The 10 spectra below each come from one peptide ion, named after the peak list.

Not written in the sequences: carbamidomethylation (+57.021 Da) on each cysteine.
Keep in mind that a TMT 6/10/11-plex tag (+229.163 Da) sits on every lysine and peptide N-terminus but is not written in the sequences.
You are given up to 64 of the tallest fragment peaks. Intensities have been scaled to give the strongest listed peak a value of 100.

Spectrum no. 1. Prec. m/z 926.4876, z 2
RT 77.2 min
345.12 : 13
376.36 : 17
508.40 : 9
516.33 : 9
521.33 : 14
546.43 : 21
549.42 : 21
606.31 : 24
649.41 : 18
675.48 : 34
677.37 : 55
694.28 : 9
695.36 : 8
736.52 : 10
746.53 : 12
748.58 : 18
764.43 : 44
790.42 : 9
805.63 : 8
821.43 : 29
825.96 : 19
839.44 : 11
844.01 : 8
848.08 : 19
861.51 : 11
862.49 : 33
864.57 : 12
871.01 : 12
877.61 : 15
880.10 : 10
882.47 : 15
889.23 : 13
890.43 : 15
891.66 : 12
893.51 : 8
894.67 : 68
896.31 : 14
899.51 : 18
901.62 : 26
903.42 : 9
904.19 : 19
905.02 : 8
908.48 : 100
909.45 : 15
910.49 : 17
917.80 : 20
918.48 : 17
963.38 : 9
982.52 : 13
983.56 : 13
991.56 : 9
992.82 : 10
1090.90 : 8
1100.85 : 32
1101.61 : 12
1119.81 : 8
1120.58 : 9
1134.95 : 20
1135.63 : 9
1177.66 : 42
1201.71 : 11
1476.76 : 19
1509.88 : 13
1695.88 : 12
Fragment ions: 376.36 -> y1 | 516.33 -> a3 | 546.43 -> y3 | 675.48 -> y4 | 790.42 -> y5 | 861.51 -> b6 | 877.61 -> y6 | 917.80 -> precursor-H2O++ | 991.56 -> y7 | 1120.58 -> y8 | 1177.66 -> b9 | 1476.76 -> b12 | 1509.88 -> y12
Peptide candidates:
1. INSSTENSDEGLK [firm, 99%]

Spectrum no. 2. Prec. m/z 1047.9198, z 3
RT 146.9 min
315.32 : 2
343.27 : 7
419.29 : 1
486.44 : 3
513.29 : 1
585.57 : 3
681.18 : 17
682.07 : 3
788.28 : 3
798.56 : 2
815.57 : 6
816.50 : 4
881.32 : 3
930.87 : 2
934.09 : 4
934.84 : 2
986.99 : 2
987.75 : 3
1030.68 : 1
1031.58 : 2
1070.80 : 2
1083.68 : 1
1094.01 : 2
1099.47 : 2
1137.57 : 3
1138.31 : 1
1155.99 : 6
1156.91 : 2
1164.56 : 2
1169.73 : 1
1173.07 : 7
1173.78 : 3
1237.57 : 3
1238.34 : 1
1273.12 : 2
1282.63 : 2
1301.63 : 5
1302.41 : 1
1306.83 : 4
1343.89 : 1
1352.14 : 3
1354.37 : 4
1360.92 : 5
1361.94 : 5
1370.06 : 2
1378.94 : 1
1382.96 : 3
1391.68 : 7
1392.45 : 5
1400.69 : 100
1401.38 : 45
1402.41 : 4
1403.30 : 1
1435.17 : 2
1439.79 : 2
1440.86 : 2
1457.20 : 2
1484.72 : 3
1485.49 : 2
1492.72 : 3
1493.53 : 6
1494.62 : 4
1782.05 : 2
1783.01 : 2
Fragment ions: 315.32 -> a1 | 343.27 -> b1 | 486.44 -> y8++ | 681.18 -> y11++ | 788.28 -> y13++ | 815.57 -> y7 | 816.50 -> y7 isotope | 881.32 -> y15++ | 930.87 -> y16++ | 934.09 -> y26+++ | 1237.57 -> y22++ | 1360.92 -> y11 | 1400.69 -> y26++ | 1435.17 -> b25++ | 1782.05 -> b16 | 1783.01 -> b16 isotope
Peptide candidates:
1. IPTGAEASNVLVGEVDFLERPIIAFVR [firm, 99%]

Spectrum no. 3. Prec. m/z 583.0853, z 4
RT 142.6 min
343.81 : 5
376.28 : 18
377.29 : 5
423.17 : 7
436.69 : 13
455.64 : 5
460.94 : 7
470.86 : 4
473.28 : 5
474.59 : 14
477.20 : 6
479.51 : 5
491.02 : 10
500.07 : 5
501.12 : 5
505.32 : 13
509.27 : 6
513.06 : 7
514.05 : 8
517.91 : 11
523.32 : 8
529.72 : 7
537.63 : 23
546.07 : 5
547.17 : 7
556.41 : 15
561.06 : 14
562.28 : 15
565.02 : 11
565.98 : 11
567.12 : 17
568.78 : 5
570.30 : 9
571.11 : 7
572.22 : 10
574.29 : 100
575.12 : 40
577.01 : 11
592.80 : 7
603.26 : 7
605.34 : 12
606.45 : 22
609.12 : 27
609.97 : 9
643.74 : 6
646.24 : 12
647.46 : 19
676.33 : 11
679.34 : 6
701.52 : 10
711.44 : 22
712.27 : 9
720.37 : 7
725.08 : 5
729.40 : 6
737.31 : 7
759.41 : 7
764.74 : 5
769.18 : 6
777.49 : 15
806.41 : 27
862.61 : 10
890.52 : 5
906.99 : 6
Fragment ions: 376.28 -> y1 | 377.29 -> y1 isotope | 505.32 -> y2 | 556.41 -> y8++ | 574.29 -> b8++ | 605.34 -> b3 | 606.45 -> y3 | 676.33 -> b4 | 720.37 -> y11++ | 759.41 -> b5-H2O | 777.49 -> b5 | 806.41 -> b13++ | 862.61 -> b14++ | 890.52 -> b6
Peptide candidates:
1. VEFATLQEALAHALTEK [firm, 99%]

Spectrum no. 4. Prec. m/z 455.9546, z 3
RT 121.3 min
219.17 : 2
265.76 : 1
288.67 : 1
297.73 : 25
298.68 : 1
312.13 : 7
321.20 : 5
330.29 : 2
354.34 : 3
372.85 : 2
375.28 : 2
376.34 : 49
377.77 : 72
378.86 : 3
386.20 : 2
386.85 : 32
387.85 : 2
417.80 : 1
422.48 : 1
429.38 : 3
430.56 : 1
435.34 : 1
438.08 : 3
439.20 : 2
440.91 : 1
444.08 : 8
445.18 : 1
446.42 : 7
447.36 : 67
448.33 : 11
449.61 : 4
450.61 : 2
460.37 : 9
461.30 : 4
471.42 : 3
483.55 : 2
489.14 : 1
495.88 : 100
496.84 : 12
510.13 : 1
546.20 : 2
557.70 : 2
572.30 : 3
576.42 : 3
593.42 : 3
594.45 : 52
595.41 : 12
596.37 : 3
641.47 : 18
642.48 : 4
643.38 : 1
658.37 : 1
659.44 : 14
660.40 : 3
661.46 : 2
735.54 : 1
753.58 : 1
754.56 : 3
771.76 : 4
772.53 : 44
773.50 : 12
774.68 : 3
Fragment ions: 297.73 -> y3++ | 321.20 -> b5-H2O++ | 330.29 -> b5++ | 376.34 -> y1 | 377.77 -> b6-H2O++ | 386.85 -> b6++ | 429.38 -> y2-H2O | 447.36 -> y2 | 460.37 -> b7++ | 471.42 -> b3 | 495.88 -> b8++ | 576.42 -> y3-H2O | 594.45 -> y3 | 595.41 -> y3 isotope | 641.47 -> b5-H2O | 642.48 -> b5-H2O isotope | 659.44 -> b5 | 660.40 -> b5 isotope | 754.56 -> b6-H2O | 772.53 -> b6 | 773.50 -> b6 isotope
Peptide candidates:
1. AAVTSLFAK [good, 90%]

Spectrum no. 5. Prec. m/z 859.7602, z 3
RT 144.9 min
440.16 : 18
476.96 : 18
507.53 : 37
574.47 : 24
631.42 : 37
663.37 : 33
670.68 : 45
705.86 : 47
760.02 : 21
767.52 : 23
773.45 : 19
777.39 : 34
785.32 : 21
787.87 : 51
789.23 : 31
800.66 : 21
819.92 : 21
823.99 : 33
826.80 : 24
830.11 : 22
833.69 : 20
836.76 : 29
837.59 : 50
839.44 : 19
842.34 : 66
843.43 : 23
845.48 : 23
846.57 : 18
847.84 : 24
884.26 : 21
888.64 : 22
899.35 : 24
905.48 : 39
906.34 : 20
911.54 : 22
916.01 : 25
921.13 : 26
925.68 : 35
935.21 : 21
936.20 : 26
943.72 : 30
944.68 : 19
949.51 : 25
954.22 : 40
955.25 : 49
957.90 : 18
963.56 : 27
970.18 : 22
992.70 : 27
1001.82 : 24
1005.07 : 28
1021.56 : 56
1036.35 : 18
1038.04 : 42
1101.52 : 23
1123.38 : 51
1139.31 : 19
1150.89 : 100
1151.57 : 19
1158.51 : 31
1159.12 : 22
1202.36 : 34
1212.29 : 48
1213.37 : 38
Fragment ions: 663.37 -> y6 | 670.68 -> b10++ | 705.86 -> b11++ | 777.39 -> y7 | 787.87 -> b12++ | 905.48 -> y8 | 906.34 -> y8 isotope | 957.90 -> b15++ | 992.70 -> y18++ or b7 | 1036.35 -> y19++ | 1038.04 -> b16++ | 1123.38 -> b18++ | 1158.51 -> b19++ | 1202.36 -> b20++
Peptide candidates:
1. NYSGLIDSLM[+15.9949]AYVQNCVAASR [good, 90%]

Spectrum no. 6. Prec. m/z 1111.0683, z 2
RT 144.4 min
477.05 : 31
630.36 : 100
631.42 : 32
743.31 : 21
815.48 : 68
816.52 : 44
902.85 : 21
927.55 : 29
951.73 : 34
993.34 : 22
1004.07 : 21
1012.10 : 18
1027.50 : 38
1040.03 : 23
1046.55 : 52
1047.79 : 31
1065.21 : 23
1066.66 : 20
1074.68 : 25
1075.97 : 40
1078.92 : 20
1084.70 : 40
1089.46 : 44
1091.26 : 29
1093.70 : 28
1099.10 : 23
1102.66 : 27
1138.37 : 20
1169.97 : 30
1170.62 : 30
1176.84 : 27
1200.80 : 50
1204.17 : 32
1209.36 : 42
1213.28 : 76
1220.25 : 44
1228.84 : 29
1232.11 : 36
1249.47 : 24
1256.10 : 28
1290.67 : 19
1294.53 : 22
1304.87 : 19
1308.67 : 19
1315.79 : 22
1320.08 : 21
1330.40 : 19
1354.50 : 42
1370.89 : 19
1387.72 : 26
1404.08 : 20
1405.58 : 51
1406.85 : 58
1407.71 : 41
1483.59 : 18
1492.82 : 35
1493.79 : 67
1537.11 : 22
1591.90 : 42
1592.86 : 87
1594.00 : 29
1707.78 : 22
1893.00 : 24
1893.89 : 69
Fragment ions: 630.36 -> b3 | 631.42 -> b3 isotope | 815.48 -> y6 | 1046.55 -> b7 | 1074.68 -> y8 | 1304.87 -> y10 | 1387.72 -> y11-H2O | 1405.58 -> y11 | 1406.85 -> b10 | 1407.71 -> b10 isotope | 1492.82 -> y12 | 1591.90 -> y13 | 1893.00 -> y15
Peptide candidates:
1. VWDVSTETCVPLPWFR [firm, 99%]

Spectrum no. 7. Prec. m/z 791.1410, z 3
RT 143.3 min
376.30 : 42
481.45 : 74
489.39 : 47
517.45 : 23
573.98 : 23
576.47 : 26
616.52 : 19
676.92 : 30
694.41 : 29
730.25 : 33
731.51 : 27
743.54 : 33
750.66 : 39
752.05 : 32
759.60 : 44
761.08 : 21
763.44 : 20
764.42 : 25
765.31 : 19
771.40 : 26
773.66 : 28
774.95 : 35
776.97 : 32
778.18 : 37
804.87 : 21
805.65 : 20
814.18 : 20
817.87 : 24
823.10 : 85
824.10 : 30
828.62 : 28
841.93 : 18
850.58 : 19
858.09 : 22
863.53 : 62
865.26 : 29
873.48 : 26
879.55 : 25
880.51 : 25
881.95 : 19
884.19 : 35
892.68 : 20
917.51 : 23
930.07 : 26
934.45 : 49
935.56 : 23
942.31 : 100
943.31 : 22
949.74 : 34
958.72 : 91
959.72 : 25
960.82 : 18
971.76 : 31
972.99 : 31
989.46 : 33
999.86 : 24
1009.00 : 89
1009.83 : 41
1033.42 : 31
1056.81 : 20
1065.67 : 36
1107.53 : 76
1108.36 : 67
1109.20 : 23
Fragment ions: 376.30 -> y1 | 489.39 -> y2 | 676.92 -> y7++ | 743.54 -> b5 | 942.31 -> b12++ | 971.76 -> y12++
Peptide candidates:
1. SLTLVFEYLDKDLK [firm, 98%]

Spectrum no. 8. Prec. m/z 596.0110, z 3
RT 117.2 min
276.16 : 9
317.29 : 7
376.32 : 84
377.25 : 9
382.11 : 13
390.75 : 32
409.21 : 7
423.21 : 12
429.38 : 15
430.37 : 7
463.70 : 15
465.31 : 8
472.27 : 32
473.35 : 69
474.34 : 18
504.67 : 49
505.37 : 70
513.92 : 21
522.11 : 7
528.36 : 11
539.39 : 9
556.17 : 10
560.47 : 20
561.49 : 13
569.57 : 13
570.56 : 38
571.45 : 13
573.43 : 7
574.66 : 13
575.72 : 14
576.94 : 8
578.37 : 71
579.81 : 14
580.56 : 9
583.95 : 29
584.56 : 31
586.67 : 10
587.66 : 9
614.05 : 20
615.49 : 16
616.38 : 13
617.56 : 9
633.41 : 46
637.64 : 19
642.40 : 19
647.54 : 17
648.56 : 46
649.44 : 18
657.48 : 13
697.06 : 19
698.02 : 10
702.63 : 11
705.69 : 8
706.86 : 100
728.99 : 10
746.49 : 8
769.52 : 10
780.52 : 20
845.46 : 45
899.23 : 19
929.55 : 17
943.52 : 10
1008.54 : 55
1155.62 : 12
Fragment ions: 317.29 -> b1 | 376.32 -> y1 | 377.25 -> y1 isotope | 429.38 -> y6++ | 465.31 -> b6++ | 473.35 -> y2 | 474.34 -> y2 isotope | 513.92 -> b7++ | 560.47 -> y3 | 570.56 -> b8++ | 614.05 -> b9++ | 647.54 -> y4 | 648.56 -> b10-H2O++ | 657.48 -> b10++ | 697.06 -> b11-H2O++ | 705.69 -> b11++ | 769.52 -> b5 | 929.55 -> b6
Peptide candidates:
1. SIPLECPLSSPK [firm, 99%]

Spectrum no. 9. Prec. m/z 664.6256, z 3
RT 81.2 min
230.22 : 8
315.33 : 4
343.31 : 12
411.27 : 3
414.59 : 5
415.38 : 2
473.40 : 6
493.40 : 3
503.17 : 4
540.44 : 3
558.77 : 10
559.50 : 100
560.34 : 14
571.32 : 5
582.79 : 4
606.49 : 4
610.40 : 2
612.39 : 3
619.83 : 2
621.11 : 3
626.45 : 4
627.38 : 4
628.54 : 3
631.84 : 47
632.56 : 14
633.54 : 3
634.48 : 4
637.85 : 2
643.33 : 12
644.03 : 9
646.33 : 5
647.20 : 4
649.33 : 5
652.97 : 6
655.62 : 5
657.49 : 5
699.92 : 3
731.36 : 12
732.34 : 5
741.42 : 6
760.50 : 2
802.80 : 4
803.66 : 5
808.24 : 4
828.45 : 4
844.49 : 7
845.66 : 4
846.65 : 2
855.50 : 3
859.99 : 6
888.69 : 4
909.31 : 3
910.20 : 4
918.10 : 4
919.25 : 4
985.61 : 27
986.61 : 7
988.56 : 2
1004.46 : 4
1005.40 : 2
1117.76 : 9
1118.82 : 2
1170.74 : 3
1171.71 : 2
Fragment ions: 411.27 -> y3 | 540.44 -> b2 | 571.32 -> y4 | 582.79 -> y8++ | 626.45 -> y9++ | 731.36 -> y5 | 732.34 -> y5 isotope | 741.42 -> b4 | 828.45 -> b5 | 844.49 -> y6 | 845.66 -> y6 isotope | 859.99 -> b11++ | 988.56 -> b6 | 1004.46 -> y7 | 1005.40 -> y7 isotope
Peptide candidates:
1. FYSNSCCLCCHVR [good, 90%]

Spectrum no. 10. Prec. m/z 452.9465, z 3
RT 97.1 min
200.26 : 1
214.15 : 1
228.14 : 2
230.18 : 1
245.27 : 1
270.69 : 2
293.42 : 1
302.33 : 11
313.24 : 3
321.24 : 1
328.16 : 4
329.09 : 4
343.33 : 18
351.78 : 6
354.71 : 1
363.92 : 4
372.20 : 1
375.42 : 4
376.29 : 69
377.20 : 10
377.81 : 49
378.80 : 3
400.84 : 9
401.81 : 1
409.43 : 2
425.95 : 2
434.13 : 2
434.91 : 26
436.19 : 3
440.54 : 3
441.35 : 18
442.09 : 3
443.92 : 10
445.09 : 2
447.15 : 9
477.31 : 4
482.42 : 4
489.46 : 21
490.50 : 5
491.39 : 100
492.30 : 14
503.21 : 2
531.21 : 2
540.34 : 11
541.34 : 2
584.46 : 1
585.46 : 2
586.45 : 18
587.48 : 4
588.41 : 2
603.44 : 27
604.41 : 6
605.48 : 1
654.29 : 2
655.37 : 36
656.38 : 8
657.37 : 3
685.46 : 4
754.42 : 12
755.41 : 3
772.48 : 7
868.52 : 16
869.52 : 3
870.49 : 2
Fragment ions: 270.69 -> b4++ | 302.33 -> y3++ | 328.16 -> b5++ | 351.78 -> y4++ | 376.29 -> y1 | 377.20 -> y1 isotope | 377.81 -> b6++ | 434.91 -> b7++ | 441.35 -> b3 | 447.15 -> precursor-H2O+++ | 482.42 -> b8-H2O++ | 489.46 -> y2 | 490.50 -> y2 isotope | 491.39 -> b8++ | 540.34 -> b4 | 541.34 -> b4 isotope | 586.45 -> y3-NH3 | 587.48 -> y3-NH3 isotope | 603.44 -> y3 | 604.41 -> y3 isotope | 655.37 -> b5 | 656.38 -> b5 isotope | 685.46 -> y4-NH3 | 754.42 -> b6 | 755.41 -> b6 isotope | 868.52 -> b7 | 869.52 -> b7 isotope
Peptide candidates:
1. GPGVDVNLK [firm, 99%]

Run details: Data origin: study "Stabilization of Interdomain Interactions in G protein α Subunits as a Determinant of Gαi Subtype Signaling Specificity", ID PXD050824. This sample is of Homo sapiens origin. Proteolysis was carried out with trypsin. Peptides were fragmented with CID and the spectra were recorded on Orbitrap Fusion. Fragment masses are of low resolution, good to about 0.5 m/z.